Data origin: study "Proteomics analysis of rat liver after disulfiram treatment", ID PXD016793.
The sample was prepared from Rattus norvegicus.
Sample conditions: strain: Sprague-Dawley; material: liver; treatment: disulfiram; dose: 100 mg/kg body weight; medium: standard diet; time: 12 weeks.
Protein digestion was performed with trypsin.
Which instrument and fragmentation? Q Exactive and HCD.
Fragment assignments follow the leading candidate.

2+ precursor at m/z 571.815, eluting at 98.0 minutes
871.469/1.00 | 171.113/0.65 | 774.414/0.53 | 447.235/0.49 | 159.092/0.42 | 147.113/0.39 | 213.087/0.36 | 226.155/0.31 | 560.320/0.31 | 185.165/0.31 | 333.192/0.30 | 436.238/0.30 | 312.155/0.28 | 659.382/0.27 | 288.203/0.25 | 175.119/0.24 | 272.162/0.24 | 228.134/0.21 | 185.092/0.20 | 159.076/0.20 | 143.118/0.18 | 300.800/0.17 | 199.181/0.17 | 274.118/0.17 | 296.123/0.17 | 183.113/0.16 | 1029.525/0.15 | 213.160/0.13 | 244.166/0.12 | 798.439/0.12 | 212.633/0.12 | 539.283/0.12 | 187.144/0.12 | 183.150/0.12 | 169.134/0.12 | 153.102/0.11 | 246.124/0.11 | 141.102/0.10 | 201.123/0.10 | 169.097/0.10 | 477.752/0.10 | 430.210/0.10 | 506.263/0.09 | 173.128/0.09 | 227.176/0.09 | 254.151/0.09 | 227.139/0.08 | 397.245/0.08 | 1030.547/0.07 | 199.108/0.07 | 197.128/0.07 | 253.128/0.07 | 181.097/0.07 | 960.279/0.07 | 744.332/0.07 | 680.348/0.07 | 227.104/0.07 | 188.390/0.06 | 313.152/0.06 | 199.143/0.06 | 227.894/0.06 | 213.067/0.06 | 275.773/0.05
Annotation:
* 147.113 = y1 +K
* 333.192 = y2 +W
* 447.235 = y3 +N
* 560.320 = y4 +I
* 659.382 = y5 +V
* 774.414 = y6 +D
* 871.469 = y7 +P
* 436.238 = y7 2+
* 1029.525 = y9 +GT
* 171.113 = b2 +LG
* 272.162 = b3 +T
* 430.210 = y3-NH3
* 477.752 = y8-H2O 2+
* 506.263 = y9-H2O 2+
* 153.102 = b2-H2O
* 254.151 = b3-H2O
* 143.118 = a2
* 244.166 = a3
* 159.076 = internal GT
* 181.097 = internal TP-H2O
* 185.092 = internal PD-CO
* 185.165 = internal VI-CO
* 199.108 = internal TP
* 213.087 = internal PD
* 213.160 = internal VI
* 228.134 = internal IN
* 312.155 = internal PDV
* 539.283 = internal PDVIN
* 159.092 = Imm-W
Putative peptide: LGTPDVINWK
Posterior probability: 0.99
Molecular formula: C53H83N13O15
Calculated monoisotopic mass: 1141.6132 Da
Backbone bonds with an ion: 9 of 9
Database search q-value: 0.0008
Precursor neutral mass: 1141.615 Da
Order not fixed by the main ion series: none